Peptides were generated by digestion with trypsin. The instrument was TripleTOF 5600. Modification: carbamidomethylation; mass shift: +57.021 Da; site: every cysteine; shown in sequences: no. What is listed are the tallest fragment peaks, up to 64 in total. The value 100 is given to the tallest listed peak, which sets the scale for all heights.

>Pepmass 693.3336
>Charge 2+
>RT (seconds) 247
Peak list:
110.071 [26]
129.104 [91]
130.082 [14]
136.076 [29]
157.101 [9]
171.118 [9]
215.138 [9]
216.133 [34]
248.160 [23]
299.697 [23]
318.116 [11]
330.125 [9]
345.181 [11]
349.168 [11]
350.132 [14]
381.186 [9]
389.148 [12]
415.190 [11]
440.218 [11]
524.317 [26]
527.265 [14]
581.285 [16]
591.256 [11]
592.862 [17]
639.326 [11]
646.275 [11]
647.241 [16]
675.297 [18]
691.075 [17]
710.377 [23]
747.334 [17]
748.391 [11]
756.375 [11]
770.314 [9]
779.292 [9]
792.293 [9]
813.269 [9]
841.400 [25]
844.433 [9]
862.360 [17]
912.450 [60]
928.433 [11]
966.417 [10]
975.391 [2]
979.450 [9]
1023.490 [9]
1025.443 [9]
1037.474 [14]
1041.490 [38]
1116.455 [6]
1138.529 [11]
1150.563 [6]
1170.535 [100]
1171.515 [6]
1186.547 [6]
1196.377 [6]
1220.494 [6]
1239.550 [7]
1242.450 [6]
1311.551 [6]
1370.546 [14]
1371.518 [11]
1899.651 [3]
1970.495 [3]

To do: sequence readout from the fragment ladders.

The 2+ precursor at m/z 693.3336 corresponds to a neutral mass of 1384.653 Da.

For the y series, read from the C-terminus and start from water plus a proton (19.018):
y2 248.160: +229.142 = a gap, perhaps K + T
y4 524.317: +276.157 = a gap, perhaps L/I + Y
y5 639.326: +115.009 = D
y6 710.377: +71.051 = A
y7 841.400: +131.023 = M
y8 912.450: +71.050 = A
y9 1041.490: +129.040 = E
y10 1170.535: +129.045 = E
Between the last y ion and the whole peptide (MH+): 215.12 = a gap, perhaps K + S

Take a proton (1.007) as the start and read the b series from the N-terminus:
b2 216.133: +215.126 = a gap, perhaps K + S
b3 345.181: +129.048 = E
b(n) 747.334: +402.153 = a gap, not read here
b(n) 862.360: +115.026 = D
b(n) 1025.443: +163.083 = Y
b(n) 1138.529: +113.086 = L/I
The gap from the last b ion to the whole peptide (MH+, less water) is 229.12, which corresponds to a gap, perhaps Q + T

From these steps alone: [215.126]EEAMADYL[229.142]. I and L are not distinguished.

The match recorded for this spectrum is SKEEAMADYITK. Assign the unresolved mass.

215.126 = SK (calculated 215.127)
229.142 = TK (calculated 229.143)
The whole peptide comes to 1384.654 Da, against 1384.653 measured.

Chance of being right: 99%
Peak annotations: immonium Y (136.076); int. IT (215.138); b2+ (216.133); y2+ (248.160); b3+ (345.181); int. ADY (350.132); int. AMAD (389.148); y4+ (524.317); y5+ (639.326); y6+ (710.377); b7+ (747.334); y7+ (841.400); b8+ (862.360); y8+ (912.450); y9-H2O+ (1023.490); b9+ (1025.443); y9+ (1041.490); b10+ (1138.529); y10+ (1170.535); b11+ (1239.550)